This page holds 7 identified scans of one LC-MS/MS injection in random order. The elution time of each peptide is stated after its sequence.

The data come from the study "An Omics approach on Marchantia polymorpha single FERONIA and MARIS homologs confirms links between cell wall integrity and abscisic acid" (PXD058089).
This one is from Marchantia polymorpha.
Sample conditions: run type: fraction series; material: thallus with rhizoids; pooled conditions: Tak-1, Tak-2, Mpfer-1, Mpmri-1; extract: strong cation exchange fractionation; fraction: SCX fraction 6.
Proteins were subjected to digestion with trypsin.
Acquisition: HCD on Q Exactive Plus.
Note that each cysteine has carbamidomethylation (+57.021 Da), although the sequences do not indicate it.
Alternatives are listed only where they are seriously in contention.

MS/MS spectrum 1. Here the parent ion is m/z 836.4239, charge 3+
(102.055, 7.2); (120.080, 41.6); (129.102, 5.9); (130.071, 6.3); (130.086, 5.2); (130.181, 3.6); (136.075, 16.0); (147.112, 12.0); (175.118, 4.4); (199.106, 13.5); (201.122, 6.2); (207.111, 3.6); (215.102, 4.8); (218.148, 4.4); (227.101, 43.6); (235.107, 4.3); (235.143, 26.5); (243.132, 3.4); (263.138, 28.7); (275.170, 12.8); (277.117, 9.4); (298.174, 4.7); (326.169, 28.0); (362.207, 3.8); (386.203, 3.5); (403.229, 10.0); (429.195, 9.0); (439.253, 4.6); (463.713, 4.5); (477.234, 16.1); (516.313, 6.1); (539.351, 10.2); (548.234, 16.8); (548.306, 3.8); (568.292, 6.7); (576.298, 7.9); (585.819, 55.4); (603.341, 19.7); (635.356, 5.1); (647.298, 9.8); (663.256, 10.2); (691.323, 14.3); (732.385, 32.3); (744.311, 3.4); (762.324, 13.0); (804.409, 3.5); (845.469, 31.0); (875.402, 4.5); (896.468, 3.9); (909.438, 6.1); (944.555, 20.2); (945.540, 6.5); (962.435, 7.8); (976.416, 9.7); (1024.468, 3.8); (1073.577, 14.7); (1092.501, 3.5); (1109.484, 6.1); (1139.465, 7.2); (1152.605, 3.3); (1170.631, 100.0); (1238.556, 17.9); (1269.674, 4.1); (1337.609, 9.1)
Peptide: YVVDVDPSSFEVPEVLESLQGAK, 99%
Annotation:
immonium E	102.055
immonium F	120.080
y1-H2O	129.102
y1-NH3	130.086
immonium Y	136.075
y1	147.112
internal PE-CO	199.106
y2-NH3	201.122
internal SF-CO	207.111
internal VD	215.102
y2	218.148
internal PE	227.101
internal SF	235.107
a2	235.143
internal LE	243.132
b2	263.138
y3	275.170
internal FE	277.117
internal EVP	326.169
b3	362.207
y4-NH3	386.203
y4	403.229
internal VDVD	429.195
internal PEVL	439.253
b4	477.234
y5	516.313
internal PSSFE	548.234
a5	548.306
internal PEVLE	568.292
b5	576.298
y11²⁺	585.819
y6	603.341
y12²⁺	635.356
internal PSSFEV	647.298
b6	691.323
y7	732.385
y8	845.469
b8	875.402
y9	944.555
b9	962.435
y10	1073.577
y11-H2O	1152.605
y11	1170.631
b11	1238.556
y12	1269.674
b12	1337.609
RT: 97.3 min

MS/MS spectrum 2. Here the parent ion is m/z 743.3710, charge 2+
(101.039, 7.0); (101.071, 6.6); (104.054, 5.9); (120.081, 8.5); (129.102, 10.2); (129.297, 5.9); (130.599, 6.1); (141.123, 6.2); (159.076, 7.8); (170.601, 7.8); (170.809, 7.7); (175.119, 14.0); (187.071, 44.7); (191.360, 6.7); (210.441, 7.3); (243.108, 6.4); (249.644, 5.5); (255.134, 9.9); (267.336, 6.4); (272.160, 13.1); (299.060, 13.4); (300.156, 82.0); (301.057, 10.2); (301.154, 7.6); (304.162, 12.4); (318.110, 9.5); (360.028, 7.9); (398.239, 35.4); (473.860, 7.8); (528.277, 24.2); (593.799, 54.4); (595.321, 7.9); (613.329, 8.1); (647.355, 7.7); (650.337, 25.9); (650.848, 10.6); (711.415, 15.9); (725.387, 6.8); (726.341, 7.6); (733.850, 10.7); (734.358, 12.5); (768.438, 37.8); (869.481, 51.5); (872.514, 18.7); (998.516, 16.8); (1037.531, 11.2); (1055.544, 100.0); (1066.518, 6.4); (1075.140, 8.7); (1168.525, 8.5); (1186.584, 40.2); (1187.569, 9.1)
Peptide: DALMGETGANKPGPK, 99%
Annotation:
immonium M	104.054
y1-H2O	129.102
a2	159.076
b2	187.071
internal GAN	243.108
a3	272.160
b3	300.156
internal MGE	318.110
y4	398.239
y11²⁺	528.277
y12²⁺	593.799
y13²⁺	650.337
y7	711.415
parent-H2O²⁺	734.358
y8	768.438
y9	869.481
y10	998.516
y11-H2O	1037.531
y11	1055.544
b12-NH3	1168.525
y12	1186.584
RT: 34.1 min

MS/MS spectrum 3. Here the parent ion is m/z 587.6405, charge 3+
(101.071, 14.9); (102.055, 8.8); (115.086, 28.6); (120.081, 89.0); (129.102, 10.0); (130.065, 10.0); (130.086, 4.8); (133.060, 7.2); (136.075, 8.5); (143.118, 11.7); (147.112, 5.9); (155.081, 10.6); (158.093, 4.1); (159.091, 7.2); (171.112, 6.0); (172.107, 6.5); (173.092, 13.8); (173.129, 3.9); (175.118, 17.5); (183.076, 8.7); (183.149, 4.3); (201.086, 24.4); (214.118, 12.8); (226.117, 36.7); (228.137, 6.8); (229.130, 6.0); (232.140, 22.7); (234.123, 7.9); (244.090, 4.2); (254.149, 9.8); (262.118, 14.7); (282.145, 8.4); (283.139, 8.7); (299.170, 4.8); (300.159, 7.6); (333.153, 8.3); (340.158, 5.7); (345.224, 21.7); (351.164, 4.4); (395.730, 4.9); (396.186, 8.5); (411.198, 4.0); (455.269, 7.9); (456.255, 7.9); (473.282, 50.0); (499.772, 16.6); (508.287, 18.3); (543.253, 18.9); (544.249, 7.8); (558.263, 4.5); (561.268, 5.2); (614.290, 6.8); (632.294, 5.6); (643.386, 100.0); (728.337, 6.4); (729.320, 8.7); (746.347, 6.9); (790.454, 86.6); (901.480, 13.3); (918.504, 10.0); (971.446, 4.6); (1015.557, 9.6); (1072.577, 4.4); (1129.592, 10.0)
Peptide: EAVNFAGGPQFGIQLGR, 99%
Annotation:
immonium Q	101.071
a1	102.055
immonium F	120.081
internal AV-CO	143.118
internal GP	155.081
y1-NH3	158.093
internal AV	171.112
a2	173.092
y1	175.118
b2-H2O	183.076
b2	201.086
internal VN	214.118
internal PQ	226.117
y2	232.140
internal NF-CO	234.123
internal NF	262.118
b3-H2O	282.145
internal GPQ	283.139
internal GIQ	299.170
b3	300.159
internal NFA	333.153
internal GGPQ	340.158
y3	345.224
y7²⁺	395.730
b4-H2O	396.186
y4-H2O	455.269
y4-NH3	456.255
y4	473.282
y9-NH3²⁺	499.772
y9²⁺	508.287
b5-H2O	543.253
b5-NH3	544.249
b5	561.268
b6-H2O	614.290
b6	632.294
y6	643.386
b8-H2O	728.337
b8-NH3	729.320
b8	746.347
y7	790.454
y8-NH3	901.480
y8	918.504
b10	971.446
y9	1015.557
y10	1072.577
y11	1129.592
RT: 84.4 min

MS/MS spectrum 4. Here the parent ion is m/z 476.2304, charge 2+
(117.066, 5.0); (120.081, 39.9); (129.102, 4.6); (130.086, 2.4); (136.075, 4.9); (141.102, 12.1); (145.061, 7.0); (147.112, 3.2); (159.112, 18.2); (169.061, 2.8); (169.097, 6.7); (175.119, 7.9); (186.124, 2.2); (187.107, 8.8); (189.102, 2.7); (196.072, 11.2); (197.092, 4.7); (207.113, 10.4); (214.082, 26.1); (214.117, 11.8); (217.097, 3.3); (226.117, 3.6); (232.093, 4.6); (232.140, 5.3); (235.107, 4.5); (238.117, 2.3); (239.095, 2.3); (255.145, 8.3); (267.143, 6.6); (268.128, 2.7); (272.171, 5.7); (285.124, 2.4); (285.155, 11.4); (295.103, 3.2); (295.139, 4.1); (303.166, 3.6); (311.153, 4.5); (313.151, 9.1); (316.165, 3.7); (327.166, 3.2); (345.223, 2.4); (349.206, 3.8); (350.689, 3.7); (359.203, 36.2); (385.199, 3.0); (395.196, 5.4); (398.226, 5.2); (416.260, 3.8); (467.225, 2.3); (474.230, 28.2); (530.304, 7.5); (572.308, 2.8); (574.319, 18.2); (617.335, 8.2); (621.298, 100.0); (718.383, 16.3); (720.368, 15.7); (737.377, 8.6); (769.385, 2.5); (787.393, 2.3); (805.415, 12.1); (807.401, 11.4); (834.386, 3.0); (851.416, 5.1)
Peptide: GSSVFDSPR, 99%
Annotation:
a2	117.066
immonium F	120.081
b2	145.061
internal SV-CO	159.112
internal SV-H2O	169.097
y1	175.119
internal SV	187.107
b3-H2O	214.082
b3	232.093
y2-NH3	255.145
y2	272.171
y5²⁺	311.153
b4-H2O	313.151
y3	359.203
y7-H2O²⁺	395.196
parent-H2O²⁺	467.225
y4	474.230
y5	621.298
y6	720.368
y7	807.401
RT: 34.4 min

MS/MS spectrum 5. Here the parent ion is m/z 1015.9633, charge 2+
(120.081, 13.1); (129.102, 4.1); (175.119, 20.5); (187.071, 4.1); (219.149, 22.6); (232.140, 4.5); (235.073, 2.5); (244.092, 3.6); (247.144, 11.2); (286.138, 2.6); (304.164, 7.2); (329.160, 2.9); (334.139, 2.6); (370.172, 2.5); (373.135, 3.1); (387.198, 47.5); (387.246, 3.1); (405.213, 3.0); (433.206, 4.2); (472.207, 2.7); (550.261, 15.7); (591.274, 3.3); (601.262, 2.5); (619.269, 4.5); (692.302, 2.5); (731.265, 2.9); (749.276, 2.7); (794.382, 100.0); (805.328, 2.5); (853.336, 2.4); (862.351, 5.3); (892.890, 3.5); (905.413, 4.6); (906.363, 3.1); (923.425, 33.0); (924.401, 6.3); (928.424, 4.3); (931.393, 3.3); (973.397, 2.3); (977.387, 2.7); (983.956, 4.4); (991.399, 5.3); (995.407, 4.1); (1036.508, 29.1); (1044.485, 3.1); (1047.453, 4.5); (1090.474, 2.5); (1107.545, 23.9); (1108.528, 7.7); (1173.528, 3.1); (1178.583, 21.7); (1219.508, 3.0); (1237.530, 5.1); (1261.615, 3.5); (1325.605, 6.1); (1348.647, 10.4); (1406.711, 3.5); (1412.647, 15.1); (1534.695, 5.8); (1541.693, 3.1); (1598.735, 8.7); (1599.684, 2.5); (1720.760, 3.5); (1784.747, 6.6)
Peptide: FVGEGESM[+15.9949]AALEPFYPDR, 99%
Annotation:
immonium F	120.081
y1	175.119
internal GE	187.071
a2	219.149
internal SM[+15.9949]	235.073
internal GEG	244.092
b2	247.144
internal VGE	286.138
b3	304.164
y3-NH3	370.172
internal GEGE	373.135
y3	387.198
a4	405.213
b4	433.206
y4	550.261
a6	591.274
b6-H2O	601.262
b6	619.269
y6	794.382
b8	853.336
y16²⁺	892.890
y7-H2O	905.413
b9-H2O	906.363
y7	923.425
parent-CH4SO²⁺	983.956
b10	995.407
y8	1036.508
b11-H2O	1090.474
y9	1107.545
y10	1178.583
b12	1237.530
y11-CH4SO	1261.615
y11	1325.605
y12-CH4SO	1348.647
y12	1412.647
y13	1541.693
RT: 81.7 min

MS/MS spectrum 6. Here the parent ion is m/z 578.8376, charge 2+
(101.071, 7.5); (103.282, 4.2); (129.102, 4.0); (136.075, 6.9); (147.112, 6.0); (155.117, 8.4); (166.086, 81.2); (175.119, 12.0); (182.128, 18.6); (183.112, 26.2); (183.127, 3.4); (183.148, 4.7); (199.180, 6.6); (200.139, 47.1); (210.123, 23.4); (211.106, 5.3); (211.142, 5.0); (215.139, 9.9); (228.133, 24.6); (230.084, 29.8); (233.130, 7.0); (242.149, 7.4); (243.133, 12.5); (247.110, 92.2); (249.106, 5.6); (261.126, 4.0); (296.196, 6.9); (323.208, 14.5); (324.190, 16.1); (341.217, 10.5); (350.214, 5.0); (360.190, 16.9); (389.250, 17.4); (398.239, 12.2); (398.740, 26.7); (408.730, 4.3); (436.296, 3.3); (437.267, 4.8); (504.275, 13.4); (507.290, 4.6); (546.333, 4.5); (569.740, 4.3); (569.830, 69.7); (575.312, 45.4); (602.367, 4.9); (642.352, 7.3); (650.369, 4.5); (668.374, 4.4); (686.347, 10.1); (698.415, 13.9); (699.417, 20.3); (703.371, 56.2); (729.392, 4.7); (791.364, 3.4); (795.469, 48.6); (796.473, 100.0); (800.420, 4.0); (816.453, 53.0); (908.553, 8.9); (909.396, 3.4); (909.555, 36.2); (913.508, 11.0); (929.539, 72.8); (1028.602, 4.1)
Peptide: QVLLQADTIR, 99%
Annotation:
a1	101.071
y1	175.119
a2	200.139
b2-H2O	210.123
b2-NH3	211.106
internal TI	215.139
b2	228.133
internal LQ	242.149
b3-H2O	323.208
b3-NH3	324.190
b3	341.217
y3	389.250
y7²⁺	408.730
y4	504.275
parent-H2O²⁺	569.830
y5	575.312
y6-NH3	686.347
y6	703.371
y7	816.453
y8	929.539
y9	1028.602
RT: 60.6 min

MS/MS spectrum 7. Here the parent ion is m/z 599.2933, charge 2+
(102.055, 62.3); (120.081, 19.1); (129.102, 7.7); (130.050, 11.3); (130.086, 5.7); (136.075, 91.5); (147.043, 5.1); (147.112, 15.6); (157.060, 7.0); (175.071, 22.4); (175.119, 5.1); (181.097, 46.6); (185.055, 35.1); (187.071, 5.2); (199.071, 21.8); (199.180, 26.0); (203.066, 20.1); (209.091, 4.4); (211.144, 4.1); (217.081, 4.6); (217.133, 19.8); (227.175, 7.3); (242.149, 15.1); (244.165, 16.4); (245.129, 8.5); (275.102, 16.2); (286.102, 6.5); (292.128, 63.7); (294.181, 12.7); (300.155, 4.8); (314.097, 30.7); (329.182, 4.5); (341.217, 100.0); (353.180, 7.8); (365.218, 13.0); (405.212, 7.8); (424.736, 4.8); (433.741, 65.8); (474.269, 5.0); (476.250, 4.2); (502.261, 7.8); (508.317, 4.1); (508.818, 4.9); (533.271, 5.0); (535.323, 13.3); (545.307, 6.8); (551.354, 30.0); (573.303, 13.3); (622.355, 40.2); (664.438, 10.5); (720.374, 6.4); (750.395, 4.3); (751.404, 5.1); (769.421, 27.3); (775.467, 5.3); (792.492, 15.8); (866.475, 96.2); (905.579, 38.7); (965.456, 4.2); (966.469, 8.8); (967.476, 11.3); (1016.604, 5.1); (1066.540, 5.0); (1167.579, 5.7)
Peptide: DSEPFSGLAFK, 99%
Annotation:
immonium E	102.055
immonium F	120.081
y1-H2O	129.102
y1-NH3	130.086
y1	147.112
a2	175.071
b2-H2O	185.055
b2	203.066
internal GLA	242.149
y2	294.181
b3-H2O	314.097
internal SGLA	329.182
y3	365.218
y8-H2O²⁺	424.736
y8²⁺	433.741
internal PFSGL	502.261
y5	535.323
internal PFSGLA	573.303
y6	622.355
y7-H2O	751.404
y7	769.421
y8	866.475
Likely co-fragmented peptide: YQIQIPLPPK, 2+, precursor 598.86. Ions: y2 244.165, b2 292.128, y3 341.217, b3 405.212, b4 533.271, y5 551.354, y6 664.438, y7 792.492, y8 905.579
RT: 80.4 min